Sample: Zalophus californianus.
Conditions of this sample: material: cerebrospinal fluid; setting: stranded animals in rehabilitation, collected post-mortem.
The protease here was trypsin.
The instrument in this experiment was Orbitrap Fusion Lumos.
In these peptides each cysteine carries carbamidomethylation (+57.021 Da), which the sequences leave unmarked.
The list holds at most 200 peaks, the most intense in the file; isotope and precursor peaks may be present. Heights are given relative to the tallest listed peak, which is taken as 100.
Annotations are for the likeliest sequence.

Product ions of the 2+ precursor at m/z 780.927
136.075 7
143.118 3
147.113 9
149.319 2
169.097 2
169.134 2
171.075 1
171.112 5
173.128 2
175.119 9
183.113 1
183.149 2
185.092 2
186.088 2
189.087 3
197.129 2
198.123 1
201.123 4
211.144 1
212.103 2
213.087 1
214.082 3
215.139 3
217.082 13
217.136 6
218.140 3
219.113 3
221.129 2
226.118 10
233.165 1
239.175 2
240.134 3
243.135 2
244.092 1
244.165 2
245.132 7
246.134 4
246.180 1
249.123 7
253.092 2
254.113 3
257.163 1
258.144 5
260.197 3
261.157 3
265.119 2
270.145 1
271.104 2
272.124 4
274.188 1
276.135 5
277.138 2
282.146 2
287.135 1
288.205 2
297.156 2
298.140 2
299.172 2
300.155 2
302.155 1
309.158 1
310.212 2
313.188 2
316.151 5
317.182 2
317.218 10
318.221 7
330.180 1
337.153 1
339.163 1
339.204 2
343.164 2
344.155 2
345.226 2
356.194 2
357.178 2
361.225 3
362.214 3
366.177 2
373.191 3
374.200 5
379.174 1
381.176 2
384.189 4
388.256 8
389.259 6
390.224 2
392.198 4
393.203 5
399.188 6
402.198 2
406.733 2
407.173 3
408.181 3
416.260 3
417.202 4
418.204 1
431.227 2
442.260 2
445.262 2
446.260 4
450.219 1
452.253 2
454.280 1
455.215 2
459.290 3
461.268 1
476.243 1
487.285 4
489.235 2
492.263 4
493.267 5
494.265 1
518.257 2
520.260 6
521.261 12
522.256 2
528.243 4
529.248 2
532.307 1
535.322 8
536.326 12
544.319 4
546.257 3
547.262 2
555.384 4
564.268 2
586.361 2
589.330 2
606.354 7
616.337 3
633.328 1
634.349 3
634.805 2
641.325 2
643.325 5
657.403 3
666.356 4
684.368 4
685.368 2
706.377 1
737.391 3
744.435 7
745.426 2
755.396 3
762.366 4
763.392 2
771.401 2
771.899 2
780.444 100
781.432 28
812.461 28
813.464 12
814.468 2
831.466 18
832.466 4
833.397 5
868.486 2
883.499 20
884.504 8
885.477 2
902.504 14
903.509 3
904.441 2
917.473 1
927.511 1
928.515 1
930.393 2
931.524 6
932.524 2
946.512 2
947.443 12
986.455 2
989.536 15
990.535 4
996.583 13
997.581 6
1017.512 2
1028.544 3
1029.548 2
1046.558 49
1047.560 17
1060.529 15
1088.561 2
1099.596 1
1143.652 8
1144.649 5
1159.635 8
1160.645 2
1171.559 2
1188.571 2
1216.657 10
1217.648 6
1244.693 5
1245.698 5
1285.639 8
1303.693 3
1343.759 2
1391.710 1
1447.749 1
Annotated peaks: 175.119 = y1 +R, 274.188 = y2 +V, 345.226 = y3 +A, 416.260 = y4 +A, 544.319 = y5 +Q, 657.403 = y6 +I, 744.435 = y7 +S, 831.466 = y8 +S, 902.504 = y9 +A, 989.536 = y10 +S, 1046.558 = y11 +G, 1159.635 = y12 +L, 1216.657 = y13 +G, 1303.693 = y14 +S, 1447.749 = y16 +GS, 171.112 = b2 +LG, 258.144 = b3 +S, 402.198 = b5 +SG, 904.441 = b11, 1017.512 = b12 +I, 257.163 = y2-17, 885.477 = y9-17, 1028.544 = y11-18, 240.134 = b3-18, 384.189 = b5-18, 641.325 = b8-18, 143.118 = a2, 374.200 = a5, 313.188 = int IQA, 832.466 = y8 isotope, 903.509 = y9 isotope, 990.535 = y10 isotope, 1029.548 = y11-18 isotope, 1047.560 = y11 isotope, 1160.645 = y12 isotope
Best hit: LGSSGLGSASSIQAAVR (99%)
Modifications: none; Chemical formula: C64H113N21O24; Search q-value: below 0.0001; Protein's organism: Zalophus californianus; Measured neutral mass: 1559.839 Da; Order not fixed by the main ion series: none